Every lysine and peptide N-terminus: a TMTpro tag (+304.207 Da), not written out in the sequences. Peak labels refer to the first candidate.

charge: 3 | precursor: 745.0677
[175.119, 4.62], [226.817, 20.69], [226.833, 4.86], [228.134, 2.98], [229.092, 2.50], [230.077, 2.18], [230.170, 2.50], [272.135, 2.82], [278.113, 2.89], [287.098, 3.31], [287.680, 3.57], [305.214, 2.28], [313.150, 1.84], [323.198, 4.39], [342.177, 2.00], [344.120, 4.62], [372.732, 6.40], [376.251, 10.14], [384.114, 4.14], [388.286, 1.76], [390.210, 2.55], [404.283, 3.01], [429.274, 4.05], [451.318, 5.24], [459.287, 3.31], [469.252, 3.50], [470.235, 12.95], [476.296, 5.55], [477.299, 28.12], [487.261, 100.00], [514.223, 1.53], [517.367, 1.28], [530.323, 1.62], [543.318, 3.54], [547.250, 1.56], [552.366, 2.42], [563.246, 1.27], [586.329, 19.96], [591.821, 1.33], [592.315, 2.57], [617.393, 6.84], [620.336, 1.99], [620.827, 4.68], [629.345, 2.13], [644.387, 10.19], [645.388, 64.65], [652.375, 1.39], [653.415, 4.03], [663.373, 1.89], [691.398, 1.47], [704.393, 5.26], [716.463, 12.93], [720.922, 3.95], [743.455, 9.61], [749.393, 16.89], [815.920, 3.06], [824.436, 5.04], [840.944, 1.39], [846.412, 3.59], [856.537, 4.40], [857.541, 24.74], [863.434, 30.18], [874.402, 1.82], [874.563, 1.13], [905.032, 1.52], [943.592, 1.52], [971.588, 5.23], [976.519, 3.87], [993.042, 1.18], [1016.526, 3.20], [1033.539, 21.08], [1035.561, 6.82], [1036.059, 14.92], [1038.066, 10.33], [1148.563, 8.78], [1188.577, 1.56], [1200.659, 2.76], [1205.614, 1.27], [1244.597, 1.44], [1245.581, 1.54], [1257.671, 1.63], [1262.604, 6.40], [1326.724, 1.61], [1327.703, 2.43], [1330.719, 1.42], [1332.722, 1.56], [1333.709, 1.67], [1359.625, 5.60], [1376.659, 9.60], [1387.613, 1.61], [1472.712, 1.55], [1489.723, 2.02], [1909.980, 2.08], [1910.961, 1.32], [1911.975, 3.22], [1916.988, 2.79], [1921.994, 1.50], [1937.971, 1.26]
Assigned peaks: {"y(1)": 175.12, "y(3)": 390.21, "y(4)": 487.26, "y(5)": 586.33, "y(6)": 749.39, "y(7)": 863.43, "y(8)": 976.52, "y(9)": 1033.54, "y(10)": 1148.56, "y(11)": 1262.60, "y(12)": 1376.66, "y(13)": 1489.72, "b(1)": 376.25, "b(2)": 477.30, "b(4)": 645.39, "b(6)": 857.54, "b(7)": 971.59, "b(9)": 1200.66, "b(10)": 1257.67, "y(2)-NH3": 272.14, "y(4)-H2O": 469.25, "y(4)-NH3": 470.24, "y(7)-NH3": 846.41, "y(11)-H2O": 1244.60, "y(11)-NH3": 1245.58, "y(12)-NH3": 1359.63, "y(13)-NH3": 1472.71, "b(2)-H2O": 459.29, "a(4)": 617.39, "a(7)": 943.59, "internal IN": 228.13, "internal NN": 229.09, "internal ND": 230.08, "internal NY": 278.11, "internal NDG": 287.10, "internal PTN": 313.15, "internal INN": 342.18, "internal NND": 344.12, "intact tag": 305.21}
Candidates: {"ATPAVINNDGLNYVPTNR": 0.99}
Mods: only the fixed ones
Monoisotopic mass: 2232.1823 Da
Bonds covered: 15 of 17
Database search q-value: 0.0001
Precursor neutral mass: 2232.181 Da
Residues whose order the peaks leave open: P3-A4, T16-N17

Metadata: Protease: trypsin. Acquisition instrument: Orbitrap Fusion Lumos.